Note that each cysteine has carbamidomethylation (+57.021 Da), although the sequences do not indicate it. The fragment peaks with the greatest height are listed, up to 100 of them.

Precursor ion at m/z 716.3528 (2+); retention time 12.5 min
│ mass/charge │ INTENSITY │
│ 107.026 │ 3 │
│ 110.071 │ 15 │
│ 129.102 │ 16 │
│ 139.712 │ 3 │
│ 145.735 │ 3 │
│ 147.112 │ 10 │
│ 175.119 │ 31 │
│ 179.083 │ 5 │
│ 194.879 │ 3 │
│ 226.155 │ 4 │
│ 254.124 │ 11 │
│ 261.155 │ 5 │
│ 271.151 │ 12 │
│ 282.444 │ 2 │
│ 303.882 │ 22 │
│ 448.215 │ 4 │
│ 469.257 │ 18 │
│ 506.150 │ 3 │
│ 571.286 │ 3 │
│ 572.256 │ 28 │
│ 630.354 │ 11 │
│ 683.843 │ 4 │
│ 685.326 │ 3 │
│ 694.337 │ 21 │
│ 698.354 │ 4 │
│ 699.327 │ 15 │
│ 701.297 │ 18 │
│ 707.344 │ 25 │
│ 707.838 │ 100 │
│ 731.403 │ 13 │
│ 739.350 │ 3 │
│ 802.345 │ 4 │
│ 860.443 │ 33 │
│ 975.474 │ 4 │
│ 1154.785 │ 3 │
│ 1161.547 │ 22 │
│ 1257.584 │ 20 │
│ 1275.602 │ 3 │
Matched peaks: 175.119 is y1, 226.155 is PK internal, 254.124 is b2-NH3, 271.151 is b2, 572.256 is b4, 630.354 is y5, 701.297 is b5, 707.344 is p-H2O++, 707.838 is p-NH3++, 731.403 is y6, 802.345 is b6, 860.443 is y7, 975.474 is y8, 1161.547 is y9, 1257.584 is b10
Top candidate: NRWDETPKTER, 99%
Mods: none
Molecular formula: C60H94N20O21
Precursor mass error: +0.6 ppm
Backbone bonds with an ion: 6 of 10
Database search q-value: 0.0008
Protein: Splicing factor 3B subunit 1 (SF3B1, O75533)
Residues: 291-301
Neutral mass: 1430.691 Da

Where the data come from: Species: Homo sapiens. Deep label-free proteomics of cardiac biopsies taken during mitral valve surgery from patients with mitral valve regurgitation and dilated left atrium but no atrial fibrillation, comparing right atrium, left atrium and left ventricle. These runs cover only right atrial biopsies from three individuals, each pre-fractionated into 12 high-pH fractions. Experimental condition: material: right atrium biopsy; clinical group: mitral valve regurgitation; fraction: 2. Protein digestion was performed with trypsin. The instrument was Q Exactive, and the fragmentation method was HCD.